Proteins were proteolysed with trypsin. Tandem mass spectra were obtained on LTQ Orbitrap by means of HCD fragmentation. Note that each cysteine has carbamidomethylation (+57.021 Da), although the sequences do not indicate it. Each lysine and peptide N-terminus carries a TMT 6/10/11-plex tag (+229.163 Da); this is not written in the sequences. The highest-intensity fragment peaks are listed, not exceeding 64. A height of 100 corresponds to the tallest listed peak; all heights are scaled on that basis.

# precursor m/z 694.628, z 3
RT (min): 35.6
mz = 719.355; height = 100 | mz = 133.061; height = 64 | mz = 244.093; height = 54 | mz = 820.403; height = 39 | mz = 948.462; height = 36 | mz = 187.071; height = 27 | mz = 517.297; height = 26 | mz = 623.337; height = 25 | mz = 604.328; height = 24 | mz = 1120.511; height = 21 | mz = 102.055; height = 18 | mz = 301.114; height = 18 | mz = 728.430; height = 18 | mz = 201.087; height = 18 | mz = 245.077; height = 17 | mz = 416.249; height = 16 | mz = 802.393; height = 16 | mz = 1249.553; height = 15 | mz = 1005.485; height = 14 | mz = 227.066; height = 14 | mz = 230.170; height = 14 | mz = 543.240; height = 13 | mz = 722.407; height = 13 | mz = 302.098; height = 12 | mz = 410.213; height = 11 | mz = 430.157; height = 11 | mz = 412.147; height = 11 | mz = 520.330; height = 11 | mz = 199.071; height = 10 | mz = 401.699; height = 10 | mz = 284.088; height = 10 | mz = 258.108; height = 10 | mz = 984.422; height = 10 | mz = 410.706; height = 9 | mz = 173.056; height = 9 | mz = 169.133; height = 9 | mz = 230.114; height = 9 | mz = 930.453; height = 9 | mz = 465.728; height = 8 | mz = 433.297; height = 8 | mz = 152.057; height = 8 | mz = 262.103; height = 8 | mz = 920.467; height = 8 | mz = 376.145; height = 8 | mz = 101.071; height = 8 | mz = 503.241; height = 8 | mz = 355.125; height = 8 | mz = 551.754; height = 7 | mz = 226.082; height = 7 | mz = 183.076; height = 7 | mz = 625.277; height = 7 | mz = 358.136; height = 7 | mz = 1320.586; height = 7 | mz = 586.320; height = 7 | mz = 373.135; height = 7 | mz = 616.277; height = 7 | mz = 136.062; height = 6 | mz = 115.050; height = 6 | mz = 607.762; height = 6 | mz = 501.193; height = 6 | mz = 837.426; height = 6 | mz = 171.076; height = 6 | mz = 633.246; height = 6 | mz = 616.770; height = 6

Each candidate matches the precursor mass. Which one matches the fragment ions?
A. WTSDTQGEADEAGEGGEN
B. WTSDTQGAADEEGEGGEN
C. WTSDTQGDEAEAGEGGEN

C, i.e. WTSDTQGDEAEAGEGGEN.

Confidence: 0.99
Fragment ions: 101.071 is imm Q, 102.055 is imm E, 115.050 is y1-H2O, 133.061 is y1, 173.056 is int. GD, 183.076 is int. EA-H2O, 187.071 is int. GE, 201.087 is int. EA, 230.114 is int. TQ, 230.170 is intact tag, 244.093 is y2-H2O, 245.077 is y2-NH3, 258.108 is int. EAG, 262.103 is y2, 301.114 is y3-H2O, 302.098 is y3-NH3, 358.136 is y4-H2O, 373.135 is int. GDEA, 376.145 is y4, 416.249 is b1, 430.157 is int. QGDE, 517.297 is b2, 586.320 is b3-H2O, 604.328 is b3, 633.246 is y7, 719.355 is b4, 802.393 is b5-H2O, 820.403 is b5, 920.467 is a6, 930.453 is b6-H2O, 948.462 is b6, 1005.485 is b7, 1120.511 is b8, 1249.553 is b9, 1320.586 is b10